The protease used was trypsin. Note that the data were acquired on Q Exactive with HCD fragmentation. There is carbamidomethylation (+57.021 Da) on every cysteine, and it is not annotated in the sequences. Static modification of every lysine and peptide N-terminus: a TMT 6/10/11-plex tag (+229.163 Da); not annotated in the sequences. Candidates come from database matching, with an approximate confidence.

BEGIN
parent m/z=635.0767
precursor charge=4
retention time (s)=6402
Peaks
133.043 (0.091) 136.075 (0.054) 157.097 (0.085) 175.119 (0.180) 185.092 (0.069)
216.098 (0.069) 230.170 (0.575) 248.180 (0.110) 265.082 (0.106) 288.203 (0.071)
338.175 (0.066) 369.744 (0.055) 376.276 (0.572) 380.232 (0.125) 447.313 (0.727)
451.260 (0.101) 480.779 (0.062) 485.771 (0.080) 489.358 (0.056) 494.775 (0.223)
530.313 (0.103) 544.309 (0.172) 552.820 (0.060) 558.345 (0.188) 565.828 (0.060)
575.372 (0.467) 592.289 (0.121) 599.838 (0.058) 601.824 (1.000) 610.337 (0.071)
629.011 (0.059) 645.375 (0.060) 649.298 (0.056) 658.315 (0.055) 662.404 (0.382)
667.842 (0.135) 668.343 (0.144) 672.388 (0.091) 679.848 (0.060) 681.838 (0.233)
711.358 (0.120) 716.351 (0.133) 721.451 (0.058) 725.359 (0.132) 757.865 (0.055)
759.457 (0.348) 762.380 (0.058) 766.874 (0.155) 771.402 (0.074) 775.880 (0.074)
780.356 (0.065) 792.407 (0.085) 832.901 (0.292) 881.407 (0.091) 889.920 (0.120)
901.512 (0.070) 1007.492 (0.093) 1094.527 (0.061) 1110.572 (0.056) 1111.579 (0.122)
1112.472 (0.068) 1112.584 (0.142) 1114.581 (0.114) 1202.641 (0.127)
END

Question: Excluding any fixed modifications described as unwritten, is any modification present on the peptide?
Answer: None to report.

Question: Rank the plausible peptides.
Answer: CREILSVDCSTNNPSQAK
Conf.: 99%
Competing matches: none close

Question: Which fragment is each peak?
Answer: y1 (376.276) | y2 (447.313) | y3 (575.372) | y4 (662.404) | y5 (759.457) | y5^2 (380.232) | b3^2 (338.175) | b5 (901.512) | b5^2 (451.260) | b6^2 (494.775) | b7^2 (544.309) | b8 (1202.641) | b8^2 (601.824) | b9^2 (681.838) | b10^2 (725.359) | b11^2 (775.880) | b12^2 (832.901) | b13^2 (889.920) | y3-NH3 (558.345) | y4-NH3 (645.375) | b3-NH3 (658.315) | b4-NH3 (771.402) | b6-H2O^2 (485.771) | b10-H2O^2 (716.351) | b11-H2O^2 (766.874) | b13-NH3^2 (881.407) | internal PS-CO (157.097) | internal PS (185.092) | internal TN (216.098) | immonium C(cam) (133.043) | intact tag (230.170)

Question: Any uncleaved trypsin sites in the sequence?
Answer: The sequence shows 1: after R2.